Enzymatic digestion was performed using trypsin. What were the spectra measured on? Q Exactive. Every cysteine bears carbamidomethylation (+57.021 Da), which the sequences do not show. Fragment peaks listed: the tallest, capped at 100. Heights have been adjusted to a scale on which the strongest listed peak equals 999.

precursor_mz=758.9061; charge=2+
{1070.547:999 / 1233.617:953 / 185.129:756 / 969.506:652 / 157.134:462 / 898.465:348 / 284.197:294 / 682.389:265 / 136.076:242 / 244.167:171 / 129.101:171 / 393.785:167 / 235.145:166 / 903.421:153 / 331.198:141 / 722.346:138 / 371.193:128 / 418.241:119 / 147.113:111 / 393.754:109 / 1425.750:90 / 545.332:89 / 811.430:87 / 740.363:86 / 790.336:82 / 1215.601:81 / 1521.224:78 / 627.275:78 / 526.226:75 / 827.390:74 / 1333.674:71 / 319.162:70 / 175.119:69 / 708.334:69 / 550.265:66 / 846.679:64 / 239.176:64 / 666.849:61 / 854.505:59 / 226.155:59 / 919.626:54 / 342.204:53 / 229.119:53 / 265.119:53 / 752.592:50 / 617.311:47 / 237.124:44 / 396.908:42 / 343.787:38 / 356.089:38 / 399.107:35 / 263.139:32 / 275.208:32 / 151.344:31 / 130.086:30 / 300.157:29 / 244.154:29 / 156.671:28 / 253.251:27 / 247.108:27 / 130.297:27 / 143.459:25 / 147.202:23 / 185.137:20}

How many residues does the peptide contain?
14 residues in total.

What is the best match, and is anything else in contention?
ALVYTASEHTISPK
Posterior probability: 0.99

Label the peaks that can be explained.
  147.11 y1
  244.17 y2
  331.20 y3
  545.33 y5
  682.39 y6
  811.43 y7
  898.47 y8
  969.51 y9
  1070.55 y10
  1233.62 y11
  617.31 y11^2+
  666.85 y12^2+
  185.13 b2
  284.20 b3
  129.10 y1-H2O
  130.09 y1-NH3
  226.16 y2-H2O
  1215.60 y11-H2O
  157.13 a2
  235.15 internal VY-CO
  237.12 internal YT-CO
  247.11 internal YT-H2O
  263.14 internal VY
  265.12 internal YT
  136.08 Y immonium

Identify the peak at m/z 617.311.
That's y11^2+ at m/z 617.311, in other words the last 11 residues (YTASEHTISPK), charge 2+.